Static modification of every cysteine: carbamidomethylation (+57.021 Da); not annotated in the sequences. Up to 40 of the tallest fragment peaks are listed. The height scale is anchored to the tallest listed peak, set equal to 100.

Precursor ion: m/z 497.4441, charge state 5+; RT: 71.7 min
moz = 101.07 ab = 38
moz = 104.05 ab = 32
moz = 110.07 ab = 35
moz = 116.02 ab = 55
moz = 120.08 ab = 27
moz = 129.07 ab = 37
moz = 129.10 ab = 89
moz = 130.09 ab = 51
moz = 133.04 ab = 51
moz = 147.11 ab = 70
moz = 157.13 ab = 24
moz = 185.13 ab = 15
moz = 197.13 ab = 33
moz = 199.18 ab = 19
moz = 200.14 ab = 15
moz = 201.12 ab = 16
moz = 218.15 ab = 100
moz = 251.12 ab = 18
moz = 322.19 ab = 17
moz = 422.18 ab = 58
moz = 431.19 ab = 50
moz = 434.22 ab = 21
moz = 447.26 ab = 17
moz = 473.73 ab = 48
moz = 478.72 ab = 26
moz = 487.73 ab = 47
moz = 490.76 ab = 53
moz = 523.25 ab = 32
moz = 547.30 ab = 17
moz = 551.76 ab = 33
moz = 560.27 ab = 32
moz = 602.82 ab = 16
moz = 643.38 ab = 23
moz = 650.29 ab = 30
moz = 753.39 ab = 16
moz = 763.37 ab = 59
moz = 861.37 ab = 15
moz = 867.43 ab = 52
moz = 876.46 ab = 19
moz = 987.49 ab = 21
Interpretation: MFDRHSSLAGCQIINYRTDAK - 0.99
PTMs: only the fixed ones
Formula: C105H167N33O33S2
Explained intensity: 72%
Bond coverage: 10 of 20
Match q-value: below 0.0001
Observed mass: 2482.184 Da
Order not shown by the fragments: M1-S7, C11-Q12, Y16-D19
Marked peaks: Q immonium 101.07; M immonium 104.05; H immonium 110.07; F immonium 120.08; internal-AG 129.07; y1-H2O 129.10; y1-NH3 130.09; C(cam) immonium 133.04; y1 147.11; internal-LA-CO 157.13; internal-LA 185.13; y2-H2O 200.14; y2-NH3 201.12; y2 218.15; a2 251.12; b7-H2O²⁺ 422.18; b7²⁺ 431.19; b8-H2O²⁺ 478.72; b8²⁺ 487.73; y8²⁺ 490.76; b9²⁺ 523.25; y9²⁺ 547.30; b10²⁺ 551.76; y10-NH3²⁺ 602.82; y6 753.39; b7 861.37; y7 867.43

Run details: The sample derives from Mus musculus. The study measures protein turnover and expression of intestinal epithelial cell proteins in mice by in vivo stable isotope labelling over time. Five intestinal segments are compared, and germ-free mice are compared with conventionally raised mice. Experimental condition: fraction: SAX fraction pH 11. Proteins were subjected to digestion with trypsin. The technique used to fragment the peptides was HCD.